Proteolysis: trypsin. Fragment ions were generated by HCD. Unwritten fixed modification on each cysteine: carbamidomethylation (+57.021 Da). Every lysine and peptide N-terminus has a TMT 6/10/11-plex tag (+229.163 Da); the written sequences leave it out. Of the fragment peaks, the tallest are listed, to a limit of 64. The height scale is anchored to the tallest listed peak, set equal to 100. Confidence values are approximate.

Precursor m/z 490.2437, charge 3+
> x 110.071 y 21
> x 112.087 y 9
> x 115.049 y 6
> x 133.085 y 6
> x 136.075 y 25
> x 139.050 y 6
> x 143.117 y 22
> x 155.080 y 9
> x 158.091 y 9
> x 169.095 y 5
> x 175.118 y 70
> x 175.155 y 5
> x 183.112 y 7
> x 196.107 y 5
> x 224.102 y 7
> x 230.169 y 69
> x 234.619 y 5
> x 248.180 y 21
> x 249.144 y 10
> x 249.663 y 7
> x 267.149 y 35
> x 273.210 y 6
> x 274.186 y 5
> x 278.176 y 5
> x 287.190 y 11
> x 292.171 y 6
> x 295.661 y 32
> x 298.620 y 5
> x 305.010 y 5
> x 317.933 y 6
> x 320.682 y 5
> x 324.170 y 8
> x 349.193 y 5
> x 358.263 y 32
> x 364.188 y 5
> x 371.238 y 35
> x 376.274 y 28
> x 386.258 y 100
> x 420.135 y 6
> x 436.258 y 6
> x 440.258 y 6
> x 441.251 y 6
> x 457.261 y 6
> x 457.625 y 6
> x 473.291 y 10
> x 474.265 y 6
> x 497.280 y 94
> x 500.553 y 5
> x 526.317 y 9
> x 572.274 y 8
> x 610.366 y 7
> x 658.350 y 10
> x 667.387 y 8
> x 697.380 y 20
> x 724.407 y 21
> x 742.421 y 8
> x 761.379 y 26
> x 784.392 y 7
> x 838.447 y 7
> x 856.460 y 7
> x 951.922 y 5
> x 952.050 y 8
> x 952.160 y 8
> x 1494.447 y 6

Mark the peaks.
- 175.118: y(1)
- 274.186: y(2)
- 371.238: y(3)
- 287.190: b(1)
- 386.258: b(2)
- 761.379: b(7)
- 158.091: y(1)-NH3
- 440.258: y(4)-H3PO4
- 497.280: y(5)-H3PO4
- 249.144: y(5)-H3PO4++
- 610.366: y(6)-H3PO4
- 667.387: y(7)-H3PO4
- 724.407: y(8)-H3PO4
- 838.447: y(10)-H3PO4
- 526.317: b(4)-CH4SO
- 697.380: b(7)-CH4SO
- 358.263: a(2)
- 115.049: int. GG
- 112.087: R-NH3 immonium
- 230.169: cleaved tag

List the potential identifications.
GVM[+15.9949]GGGGLGS[+79.9663]PVR
Estimated confidence: 99%

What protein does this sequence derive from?
EF-hand domain-containing protein (CHLRE_03g144607v5, A0A2K3DV58), residues 258 to 270.